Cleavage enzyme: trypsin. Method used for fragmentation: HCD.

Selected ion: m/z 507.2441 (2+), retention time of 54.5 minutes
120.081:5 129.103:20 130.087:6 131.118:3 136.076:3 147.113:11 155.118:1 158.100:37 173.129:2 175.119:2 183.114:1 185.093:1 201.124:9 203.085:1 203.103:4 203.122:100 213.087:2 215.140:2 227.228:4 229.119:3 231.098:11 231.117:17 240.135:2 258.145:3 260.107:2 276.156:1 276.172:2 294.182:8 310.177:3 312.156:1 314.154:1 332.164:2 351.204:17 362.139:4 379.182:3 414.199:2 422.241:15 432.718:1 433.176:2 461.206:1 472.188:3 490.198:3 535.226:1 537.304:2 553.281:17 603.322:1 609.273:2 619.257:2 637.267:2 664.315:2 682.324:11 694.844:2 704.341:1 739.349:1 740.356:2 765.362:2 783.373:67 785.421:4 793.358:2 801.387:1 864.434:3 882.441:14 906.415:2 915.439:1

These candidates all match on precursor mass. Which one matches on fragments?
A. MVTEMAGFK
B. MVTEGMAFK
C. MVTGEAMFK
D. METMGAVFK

A = MVTEMAGFK.

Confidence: 0.99
Peak identities: 147.113 (y1); 294.182 (y2); 351.204 (y3); 422.241 (y4); 553.281 (y5); 682.324 (y6); 783.373 (y7); 882.441 (y8); 231.117 (b2); 332.164 (b3); 461.206 (b4); 129.103 (y1-H2O); 130.087 (y1-NH3); 276.172 (y2-H2O); 664.315 (y6-H2O); 765.362 (y7-H2O); 864.434 (y8-H2O); 432.718 (y8-H2O^2+); 314.154 (b3-H2O); 203.122 (a2); 173.129 (internal-VT-CO); 183.114 (internal-VT-H2O); 201.124 (internal-VT); 203.085 (internal-MA); 203.103 (internal-TE-CO); 213.087 (internal-TE-H2O); 231.098 (internal-TE); 260.107 (internal-MAG); 362.139 (internal-TEM); 433.176 (internal-TEMA); 120.081 (imm(F))